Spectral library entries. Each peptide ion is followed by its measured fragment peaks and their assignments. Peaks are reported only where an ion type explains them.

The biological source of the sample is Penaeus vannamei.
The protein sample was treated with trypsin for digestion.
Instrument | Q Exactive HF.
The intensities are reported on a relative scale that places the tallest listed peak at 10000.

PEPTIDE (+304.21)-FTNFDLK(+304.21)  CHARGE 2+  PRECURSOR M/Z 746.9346
424.284 : 3242 a1 | 451.317 : 8160 y1 | 452.274 : 10000 b1 | 535.318 : 1522 b2-H2O | 553.324 : 1946 b2
564.399 : 7822 y2 | 667.367 : 3643 b3 | 679.432 : 1865 y3 | 737.922 : 1424 precursor-H2O++ | 738.413 : 1672 precursor-NH3++
786.445 : 1279 a4 | 814.441 : 1539 b4 | 826.497 : 1283 y4 | 929.463 : 7844 b5 | 940.535 : 1333 y5
1041.584 : 3138 y6 | 1042.563 : 2968 b6
P(correct): 99%

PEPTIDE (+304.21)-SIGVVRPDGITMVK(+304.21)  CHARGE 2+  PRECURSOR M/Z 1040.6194
392.238 : 3816 b1 | 451.312 : 10000 y1 | 477.329 : 744 a2 | 487.311 : 802 b2-H2O | 505.322 : 1505 b2
550.380 : 1627 y2 | 562.346 : 1832 b3 | 564.836 : 898 b8++ | 661.411 : 1959 b4 | 681.421 : 935 y3
700.407 : 1126 b11++ | 760.483 : 1512 b5 | 765.930 : 1806 b12++ | 815.462 : 1217 b13++ | 899.556 : 1090 b6-NH3
916.576 : 1447 b6 | 952.573 : 2841 y6 | 1032.111 : 2414 precursor-NH3++ | 1111.642 : 1002 b8-NH3 | 1128.660 : 9195 b8
1164.660 : 922 y8 | 1530.861 : 748 b12 | 1575.923 : 657 y12 | 1601.932 : 1933 a13 | 1629.924 : 1353 b13
P(correct): 99%

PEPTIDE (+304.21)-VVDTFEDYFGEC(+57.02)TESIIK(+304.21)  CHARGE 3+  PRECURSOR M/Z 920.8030
102.055 : 622 imm. E | 133.043 : 1598 imm. C(cam) | 136.076 : 7534 imm. Y | 187.071 : 1151 internal-GE | 205.097 : 809 internal-FG
217.082 : 1025 internal-DT | 231.097 : 454 internal-TE | 234.090 : 459 internal-C(+57.02)T-CO | 244.074 : 509 internal-C(+57.02)T-H2O | 262.086 : 753 internal-C(+57.02)T
290.079 : 449 internal-EC(+57.02) | 305.210 : 2106 cleaved tag | 334.139 : 977 internal-FGE | 347.101 : 751 internal-GEC(+57.02) | 373.117 : 570 internal-EC(+57.02)T-H2O
376.283 : 487 a1 | 391.126 : 610 internal-EC(+57.02)T | 392.143 : 499 internal-FED | 404.278 : 5962 b1 | 451.316 : 10000 y1
503.347 : 2500 b2 | 564.400 : 9858 y2 | 618.374 : 2634 b3 | 677.485 : 1635 y3 | 701.416 : 533 b4-H2O
719.419 : 1401 b4 | 764.517 : 2932 y4 | 866.490 : 1389 b5 | 893.559 : 1395 y5 | 994.612 : 1216 y6
995.536 : 1709 b6 | 1110.559 : 6602 b7 | 1154.649 : 646 y7 | 1245.630 : 456 a8 | 1273.623 : 4087 b8
1340.703 : 465 y9 | 1420.688 : 1499 b9 | 1477.722 : 600 b10 | 1606.764 : 1011 b11
P(correct): 99%

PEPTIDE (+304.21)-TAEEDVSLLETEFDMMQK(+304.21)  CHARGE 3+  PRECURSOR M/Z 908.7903
213.087 : 1659 internal-ET-H2O | 231.096 : 2205 internal-ET | 243.134 : 1051 internal-LE | 406.259 : 969 b1 | 451.315 : 10000 y1
477.296 : 1175 b2 | 561.360 : 978 y2-H2O | 562.348 : 2544 y2-NH3 | 579.377 : 2754 y2 | 606.339 : 2106 b3
710.413 : 3442 y3 | 735.378 : 1506 b4 | 841.454 : 2095 y4 | 850.410 : 5342 b5 | 949.477 : 3770 b6
956.482 : 2825 y5 | 1018.495 : 6528 b7-H2O | 1036.508 : 4170 b7 | 1103.558 : 2445 y6 | 1131.590 : 3965 b8-H2O
1149.589 : 4729 b8 | 1232.585 : 1058 y7 | 1262.666 : 2196 b9 | 1391.707 : 1160 b10
P(correct): 99%

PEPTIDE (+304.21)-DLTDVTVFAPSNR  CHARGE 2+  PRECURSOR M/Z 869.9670
158.094 : 704 y1-NH3 | 175.119 : 5063 y1 | 420.238 : 10000 b1 | 456.220 : 2103 y4-NH3 | 473.247 : 2570 y4
505.327 : 1682 a2 | 533.322 : 1608 b2 | 544.282 : 1525 y5 | 691.352 : 1578 y6 | 749.397 : 3193 b4
790.424 : 1057 y7 | 848.462 : 1437 b5 | 860.963 : 766 precursor-H2O++ | 891.467 : 1618 y8 | 949.512 : 824 b6
990.538 : 2842 y9 | 1048.577 : 739 b7 | 1105.565 : 1306 y10 | 1195.653 : 710 b8 | 1206.614 : 1303 y11
1319.697 : 2464 y12
P(correct): 99%